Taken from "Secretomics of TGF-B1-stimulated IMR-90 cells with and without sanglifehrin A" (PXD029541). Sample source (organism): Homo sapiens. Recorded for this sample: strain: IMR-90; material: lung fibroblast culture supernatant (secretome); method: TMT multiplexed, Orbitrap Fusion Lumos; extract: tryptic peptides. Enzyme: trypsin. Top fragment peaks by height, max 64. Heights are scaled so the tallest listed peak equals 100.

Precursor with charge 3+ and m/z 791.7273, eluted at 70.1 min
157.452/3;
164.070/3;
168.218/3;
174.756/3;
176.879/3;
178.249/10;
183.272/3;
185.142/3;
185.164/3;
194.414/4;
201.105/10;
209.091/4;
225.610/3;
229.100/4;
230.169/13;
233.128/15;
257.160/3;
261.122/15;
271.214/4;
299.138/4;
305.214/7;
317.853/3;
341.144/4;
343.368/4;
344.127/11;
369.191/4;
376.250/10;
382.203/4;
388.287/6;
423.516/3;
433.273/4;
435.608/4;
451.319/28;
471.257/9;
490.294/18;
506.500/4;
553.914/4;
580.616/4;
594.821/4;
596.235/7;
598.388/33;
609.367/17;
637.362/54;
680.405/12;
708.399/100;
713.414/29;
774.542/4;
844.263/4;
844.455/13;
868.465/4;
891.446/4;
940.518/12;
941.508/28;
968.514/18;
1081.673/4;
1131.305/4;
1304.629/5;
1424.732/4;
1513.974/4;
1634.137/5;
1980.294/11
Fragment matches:
* 708.399 = b5+
* 637.362 = b4+
* 598.388 = y2+
* 713.414 = y3+
* 451.319 = y1+
* 941.508 = y5+
* 968.514 = b7+
* 490.294 = b3+
* 609.367 = a4+
* 261.122 = internal PY
* 233.128 = internal PY-CO
* 844.455 = y4+
* 680.405 = a5+
* 940.518 = a7+
* 344.127 = internal PMD
* 376.250 = b1+
* 201.105 = internal PM-CO
* 471.257 = y5++
* 305.214 = intact tag
* 596.235 = internal PYYGD
* 229.100 = internal PM
* 433.273 = b2+
Top candidate: (tmtpro)-AGGFAPYYGDEPMDFK(tmtpro)
Chance of being right: 99%
Modifications: a TMTpro tag on the N-terminus and a TMTpro tag on K16 | Formula: C98[13C]14H159N19[15N]4O31S | Calculated mass: 2372.1644 Da | Precursor error: -1.8 ppm | Explained intensity: 73% | Bond coverage: 11 of 15 | From protein: Collagen alpha-1(III) chain (COL3A1, P02461) | Location: 1213-1228 | Organism: Homo sapiens | Measured neutral mass: 2372.160 Da | Order taken from the database: P6-Y7, Y8-E11